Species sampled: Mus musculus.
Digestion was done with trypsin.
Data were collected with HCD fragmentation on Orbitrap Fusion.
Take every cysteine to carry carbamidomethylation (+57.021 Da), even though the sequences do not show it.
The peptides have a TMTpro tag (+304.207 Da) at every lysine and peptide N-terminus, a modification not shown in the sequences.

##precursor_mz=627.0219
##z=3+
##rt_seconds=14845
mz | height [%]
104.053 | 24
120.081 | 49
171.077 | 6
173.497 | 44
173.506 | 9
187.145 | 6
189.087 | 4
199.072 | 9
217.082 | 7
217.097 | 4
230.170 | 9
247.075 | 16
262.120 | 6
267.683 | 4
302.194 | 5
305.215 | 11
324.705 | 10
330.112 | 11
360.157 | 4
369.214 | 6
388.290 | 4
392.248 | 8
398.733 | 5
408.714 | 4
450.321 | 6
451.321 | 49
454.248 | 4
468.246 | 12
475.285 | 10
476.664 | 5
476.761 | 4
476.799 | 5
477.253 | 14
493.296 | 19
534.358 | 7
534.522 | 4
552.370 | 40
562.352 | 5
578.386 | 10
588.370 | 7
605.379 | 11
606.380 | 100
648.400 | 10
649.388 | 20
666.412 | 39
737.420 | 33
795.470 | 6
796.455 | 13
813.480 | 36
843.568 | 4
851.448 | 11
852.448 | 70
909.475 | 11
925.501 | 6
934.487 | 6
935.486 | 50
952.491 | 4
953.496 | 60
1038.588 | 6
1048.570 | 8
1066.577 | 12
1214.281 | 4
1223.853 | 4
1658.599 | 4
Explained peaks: 451.32 = y1 +K, 552.37 = y2 +T, 666.41 = y3 +N, 813.48 = y4 +F, 392.25 = b1 +S, 493.30 = b2 +T, 606.38 = b3 +L, 737.42 = b4 +M, 852.45 = b5 +D, 953.50 = b6 +T, 1066.58 = b7 +L, 534.36 = y2-H2O, 267.68 = y2-H2O^2, 648.40 = y3-H2O, 649.39 = y3-NH3, 324.71 = y3-H2O^2, 795.47 = y4-H2O, 796.46 = y4-NH3, 398.73 = y4-NH3^2, 475.29 = b2-H2O, 588.37 = b3-H2O, 935.49 = b6-H2O, 1048.57 = b7-H2O, 578.39 = a3, 925.50 = a6, 1038.59 = a7, 189.09 = internal DT-CO, 199.07 = internal DT-H2O, 217.08 = internal DT, 247.08 = internal MD, 262.12 = internal FN, 360.16 = internal LMD, 104.05 = imm(M), 120.08 = imm(F), 305.22 = cleaved tag
Potential peptides:
- STLMDTLFNTK (99%)
PTMs: only the fixed ones; Cleavages seen: 10 of 10; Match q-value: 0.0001; Measured neutral mass: 1878.044 Da; Order not fixed by the main ion series: none